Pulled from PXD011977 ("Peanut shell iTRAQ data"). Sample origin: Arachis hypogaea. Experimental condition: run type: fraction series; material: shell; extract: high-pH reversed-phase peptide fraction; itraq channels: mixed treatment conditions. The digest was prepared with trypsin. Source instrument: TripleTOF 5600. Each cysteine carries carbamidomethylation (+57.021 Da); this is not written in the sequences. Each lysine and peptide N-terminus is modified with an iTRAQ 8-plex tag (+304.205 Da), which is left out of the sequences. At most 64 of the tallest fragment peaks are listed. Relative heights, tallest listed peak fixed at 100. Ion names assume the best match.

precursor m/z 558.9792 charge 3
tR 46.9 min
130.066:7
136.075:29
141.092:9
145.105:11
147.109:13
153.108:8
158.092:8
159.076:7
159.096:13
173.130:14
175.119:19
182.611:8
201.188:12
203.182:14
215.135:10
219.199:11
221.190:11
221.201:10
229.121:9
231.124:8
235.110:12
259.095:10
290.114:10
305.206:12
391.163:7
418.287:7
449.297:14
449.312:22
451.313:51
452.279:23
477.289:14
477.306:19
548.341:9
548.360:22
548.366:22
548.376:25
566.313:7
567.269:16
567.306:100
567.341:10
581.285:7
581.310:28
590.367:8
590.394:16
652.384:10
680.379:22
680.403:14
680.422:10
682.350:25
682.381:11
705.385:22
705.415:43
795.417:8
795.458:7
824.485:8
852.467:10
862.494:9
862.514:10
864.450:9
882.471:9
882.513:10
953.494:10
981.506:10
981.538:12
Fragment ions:
mz,ion
175.119,y1
581.310,y5
682.350,y6
882.471,y8
452.279,b1
567.306,b2
680.403,b3
158.092,y1-NH3
864.450,y8-H2O
862.494,b5-H2O
652.384,a3
136.075,imm Y
Interpretation: FDIISLTGSYVR
Confidence in the match: firm
Chemical formula: C70[13C]7H123N18[15N]O22
Calculated monoisotopic mass: 1673.9295 Da
Precursor mass error: -8.2 ppm
Backbone bonds with an ion: 7 of 11
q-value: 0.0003
Precursor neutral mass: 1673.916 Da